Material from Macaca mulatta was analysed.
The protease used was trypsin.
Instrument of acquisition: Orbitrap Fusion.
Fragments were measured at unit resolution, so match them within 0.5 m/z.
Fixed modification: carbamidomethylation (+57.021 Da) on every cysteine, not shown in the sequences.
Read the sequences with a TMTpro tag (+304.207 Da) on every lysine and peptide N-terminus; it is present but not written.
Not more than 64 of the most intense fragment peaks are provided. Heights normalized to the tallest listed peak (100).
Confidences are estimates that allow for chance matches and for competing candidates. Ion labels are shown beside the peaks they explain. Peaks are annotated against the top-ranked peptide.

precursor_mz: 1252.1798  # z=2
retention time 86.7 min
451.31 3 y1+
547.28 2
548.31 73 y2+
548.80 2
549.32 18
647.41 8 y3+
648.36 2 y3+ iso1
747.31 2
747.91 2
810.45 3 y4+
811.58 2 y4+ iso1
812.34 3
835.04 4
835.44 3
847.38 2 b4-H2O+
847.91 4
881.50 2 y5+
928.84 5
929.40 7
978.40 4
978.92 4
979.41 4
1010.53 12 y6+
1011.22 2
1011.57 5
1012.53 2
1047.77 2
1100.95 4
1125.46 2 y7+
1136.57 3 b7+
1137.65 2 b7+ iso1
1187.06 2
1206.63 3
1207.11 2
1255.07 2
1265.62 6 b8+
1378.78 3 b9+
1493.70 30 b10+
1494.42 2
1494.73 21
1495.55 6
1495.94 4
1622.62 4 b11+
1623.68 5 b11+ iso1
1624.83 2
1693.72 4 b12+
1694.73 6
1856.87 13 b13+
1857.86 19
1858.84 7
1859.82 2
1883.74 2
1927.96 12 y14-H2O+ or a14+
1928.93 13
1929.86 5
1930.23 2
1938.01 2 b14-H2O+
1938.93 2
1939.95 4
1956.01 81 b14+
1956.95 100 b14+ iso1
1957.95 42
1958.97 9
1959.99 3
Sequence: RPCFSALELDEAYVPK (very strong)
PTMs: only the fixed ones
Elemental formula: C101[13C]14H181N23[15N]4O32S
Theoretical neutral mass: 2502.3438 Da
Bonds covered: 9 of 15
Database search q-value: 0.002
Measured neutral mass: 2502.345 Da
Residues whose order the peaks leave open: R1-L7